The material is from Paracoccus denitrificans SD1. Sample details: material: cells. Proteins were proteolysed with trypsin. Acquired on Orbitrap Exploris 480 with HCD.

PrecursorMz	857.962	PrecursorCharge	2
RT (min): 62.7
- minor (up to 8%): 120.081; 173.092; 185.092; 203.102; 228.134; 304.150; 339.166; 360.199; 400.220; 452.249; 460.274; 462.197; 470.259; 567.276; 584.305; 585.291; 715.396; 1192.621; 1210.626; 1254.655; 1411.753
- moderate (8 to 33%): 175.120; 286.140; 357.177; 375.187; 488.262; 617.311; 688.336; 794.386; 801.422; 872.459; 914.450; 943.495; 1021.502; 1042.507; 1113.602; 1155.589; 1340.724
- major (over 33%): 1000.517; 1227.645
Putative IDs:
  TTTAINLGAALAEQGQR, 0.90
Mods: none
Intensity explained: 78%
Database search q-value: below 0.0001
Organism: Paracoccus denitrificans
Neutral mass: 1713.909 Da
Order not shown by the fragments: I5-N6, A12-E13, G15-Q16
Peak identities:
| m/z | ion |
|---|---|
| 173.092 | int(TA) |
| 175.120 | y1 |
| 185.092 | b2-H2O |
| 203.102 | b2 |
| 228.134 | int(IN) |
| 286.140 | b3-H2O |
| 304.150 | b3 |
| 357.177 | b4-H2O |
| 360.199 | y3 |
| 375.187 | b4 |
| 400.220 | int(TAIN) |
| 470.259 | b5-H2O |
| 584.305 | b6-H2O |
| 585.291 | b6-NH3 |
| 688.336 | y6 |
| 715.396 | b7 |
| 801.422 | y7 |
| 872.459 | y8 |
| 943.495 | y9 |
| 1000.517 | y10 |
| 1113.602 | y11 |
| 1210.626 | b13-NH3 |
| 1227.645 | b13 |
| 1340.724 | y13 |
| 1411.753 | y14 |